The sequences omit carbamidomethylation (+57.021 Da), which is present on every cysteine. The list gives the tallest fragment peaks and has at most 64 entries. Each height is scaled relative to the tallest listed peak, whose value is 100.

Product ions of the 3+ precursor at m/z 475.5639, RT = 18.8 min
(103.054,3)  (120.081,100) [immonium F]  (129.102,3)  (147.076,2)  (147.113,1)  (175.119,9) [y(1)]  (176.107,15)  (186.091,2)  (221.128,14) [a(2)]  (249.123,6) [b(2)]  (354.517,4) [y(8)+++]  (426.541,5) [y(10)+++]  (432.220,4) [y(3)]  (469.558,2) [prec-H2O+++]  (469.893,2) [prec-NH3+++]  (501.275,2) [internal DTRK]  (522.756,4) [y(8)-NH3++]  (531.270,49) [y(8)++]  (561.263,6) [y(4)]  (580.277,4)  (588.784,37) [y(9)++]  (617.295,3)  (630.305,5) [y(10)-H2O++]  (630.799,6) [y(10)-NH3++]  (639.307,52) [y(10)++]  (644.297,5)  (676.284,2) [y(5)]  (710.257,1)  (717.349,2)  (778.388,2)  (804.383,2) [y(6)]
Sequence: FTDTRKDEQER
Reliability: 0.99
Also possible: none
Modifications: none
Mass error: +0.5 ppm
Explained intensity: 88%
Backbone bonds with an ion: 8 of 10
Taxon: Homo sapiens
Neutral mass: 1423.670 Da

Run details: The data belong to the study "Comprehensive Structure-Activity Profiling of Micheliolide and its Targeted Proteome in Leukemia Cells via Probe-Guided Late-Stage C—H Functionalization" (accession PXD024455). Source species: Homo sapiens. Recorded for this sample: strain: M9-ENL1; material: cell lysate; extract: neutravidin pull-down with biotinylated micheliolide probe. Enzymatic digestion was performed using trypsin. MS2 spectra: HCD, acquired on Q Exactive Plus.